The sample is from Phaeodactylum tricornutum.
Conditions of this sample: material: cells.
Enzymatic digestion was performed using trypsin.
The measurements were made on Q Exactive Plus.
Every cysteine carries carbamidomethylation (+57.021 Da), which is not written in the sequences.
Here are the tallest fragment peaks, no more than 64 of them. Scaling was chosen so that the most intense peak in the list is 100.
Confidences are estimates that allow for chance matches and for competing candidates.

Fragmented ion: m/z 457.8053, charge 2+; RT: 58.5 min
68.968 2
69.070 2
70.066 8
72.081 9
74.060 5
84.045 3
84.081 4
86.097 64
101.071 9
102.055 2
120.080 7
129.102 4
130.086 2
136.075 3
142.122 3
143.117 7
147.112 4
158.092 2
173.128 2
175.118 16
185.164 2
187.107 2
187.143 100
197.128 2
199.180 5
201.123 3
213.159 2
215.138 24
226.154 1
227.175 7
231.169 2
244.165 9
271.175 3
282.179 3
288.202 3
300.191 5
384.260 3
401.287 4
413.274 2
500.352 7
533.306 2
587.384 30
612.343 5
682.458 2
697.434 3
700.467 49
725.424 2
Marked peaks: 175.118 y1, 288.202 y2, 401.287 y3, 500.352 y4, 587.384 y5, 700.467 y6, 215.138 b2, 158.092 y1-17, 271.175 y2-17, 384.260 y3-17, 682.458 y6-18, 197.128 b2-18, 74.060 a1, 187.143 a2, 173.128 int IS-28, 185.164 int VL-28, 187.107 int SV, 199.180 int II-28, 201.123 int IS, 213.159 int VL, 227.175 int II, 282.179 int ISV-18, 300.191 int ISV, 413.274 int IISV, 72.081 Imm-V, 86.097 Imm-L/I
First choice: TIISVLLR, very strong, 99%
Chemical formula: C42H79N11O11 | Monoisotopic mass: 913.5961 Da | Intensity explained: 81% | Bonds covered: 6 of 7 | Source protein: Uncharacterized protein (PHATRDRAFT_31339, B7GEJ8) | Taxon: Phaeodactylum tricornutum